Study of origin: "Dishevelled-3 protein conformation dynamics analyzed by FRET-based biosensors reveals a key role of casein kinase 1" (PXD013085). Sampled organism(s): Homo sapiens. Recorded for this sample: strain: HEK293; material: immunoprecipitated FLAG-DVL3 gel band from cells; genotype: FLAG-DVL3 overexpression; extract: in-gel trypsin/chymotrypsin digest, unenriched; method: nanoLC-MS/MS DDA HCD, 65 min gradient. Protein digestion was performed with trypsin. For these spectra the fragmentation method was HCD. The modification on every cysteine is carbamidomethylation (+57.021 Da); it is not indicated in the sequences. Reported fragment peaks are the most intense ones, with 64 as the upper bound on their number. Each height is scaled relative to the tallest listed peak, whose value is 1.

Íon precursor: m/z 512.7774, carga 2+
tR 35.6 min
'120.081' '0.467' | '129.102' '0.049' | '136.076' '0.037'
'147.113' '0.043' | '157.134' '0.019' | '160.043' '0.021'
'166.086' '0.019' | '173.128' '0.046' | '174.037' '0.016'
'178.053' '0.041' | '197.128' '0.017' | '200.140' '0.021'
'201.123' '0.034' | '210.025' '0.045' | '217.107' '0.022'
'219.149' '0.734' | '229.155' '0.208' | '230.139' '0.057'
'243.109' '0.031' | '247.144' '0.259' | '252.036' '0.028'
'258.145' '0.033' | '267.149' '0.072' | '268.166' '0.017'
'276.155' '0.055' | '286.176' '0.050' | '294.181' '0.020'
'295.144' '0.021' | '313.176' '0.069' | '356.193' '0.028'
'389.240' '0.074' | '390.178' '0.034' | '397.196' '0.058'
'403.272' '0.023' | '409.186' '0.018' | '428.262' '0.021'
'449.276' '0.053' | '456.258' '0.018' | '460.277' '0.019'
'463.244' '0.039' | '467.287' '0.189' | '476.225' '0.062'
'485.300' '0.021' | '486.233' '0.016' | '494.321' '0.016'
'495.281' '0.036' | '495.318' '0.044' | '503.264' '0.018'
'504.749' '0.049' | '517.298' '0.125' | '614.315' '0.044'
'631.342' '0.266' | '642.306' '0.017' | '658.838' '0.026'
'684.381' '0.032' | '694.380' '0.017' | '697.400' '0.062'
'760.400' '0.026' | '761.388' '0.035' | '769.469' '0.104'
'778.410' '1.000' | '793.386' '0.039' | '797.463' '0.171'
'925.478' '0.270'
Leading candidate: VFFNGALEK [firm]
Modified residues: none
Formula: C49H73N11O13
Monoisotopic mass: 1023.5389 Da
Precursor error: +1.3 ppm
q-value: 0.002
Protein: Constitutive coactivator of PPAR-gamma-like protein 1 (FAM120A, Q9NZB2)
Position in protein: 94-102
Peptide ends: one end was not made by the enzyme
Labelled peaks:
'120.081' '0.467' <imm(F)> | '129.102' '0.049' <y(1)-18> | '136.076' '0.037' <n/a>
'147.113' '0.043' <y(1)> | '157.134' '0.019' <n/a> | '160.043' '0.021' <n/a>
'166.086' '0.019' <n/a> | '173.128' '0.046' <n/a> | '174.037' '0.016' <n/a>
'178.053' '0.041' <n/a> | '197.128' '0.017' <n/a> | '200.140' '0.021' <n/a>
'201.123' '0.034' <n/a> | '210.025' '0.045' <n/a> | '217.107' '0.022' <n/a>
'219.149' '0.734' <a(2)> | '229.155' '0.208' <n/a> | '230.139' '0.057' <n/a>
'243.109' '0.031' <int(NGA)> | '247.144' '0.259' <b(2)> | '252.036' '0.028' <n/a>
'258.145' '0.033' <y(2)-18> | '267.149' '0.072' <int(FF-28)> | '268.166' '0.017' <n/a>
'276.155' '0.055' <y(2)> | '286.176' '0.050' <n/a> | '294.181' '0.020' <n/a>
'295.144' '0.021' <int(FF)> | '313.176' '0.069' <n/a> | '356.193' '0.028' <int(NGAL)>
'389.240' '0.074' <y(3)> | '390.178' '0.034' <int(FNGA)> | '397.196' '0.058' <n/a>
'403.272' '0.023' <n/a> | '409.186' '0.018' <int(FFN)> | '428.262' '0.021' <n/a>
'449.276' '0.053' <n/a> | '456.258' '0.018' <n/a> | '460.277' '0.019' <y(4)>
'463.244' '0.039' <y(8)^2> | '467.287' '0.189' <n/a> | '476.225' '0.062' <n/a>
'485.300' '0.021' <n/a> | '486.233' '0.016' <n/a> | '494.321' '0.016' <n/a>
'495.281' '0.036' <n/a> | '495.318' '0.044' <n/a> | '503.264' '0.018' <n/a>
'504.749' '0.049' <n/a> | '517.298' '0.125' <y(5)> | '614.315' '0.044' <y(6)-17>
'631.342' '0.266' <y(6)> | '642.306' '0.017' <n/a> | '658.838' '0.026' <n/a>
'684.381' '0.032' <n/a> | '694.380' '0.017' <n/a> | '697.400' '0.062' <n/a>
'760.400' '0.026' <y(7)-18> | '761.388' '0.035' <y(7)-17> | '769.469' '0.104' <n/a>
'778.410' '1.000' <y(7)> | '793.386' '0.039' <n/a> | '797.463' '0.171' <n/a>
'925.478' '0.270' <y(8)>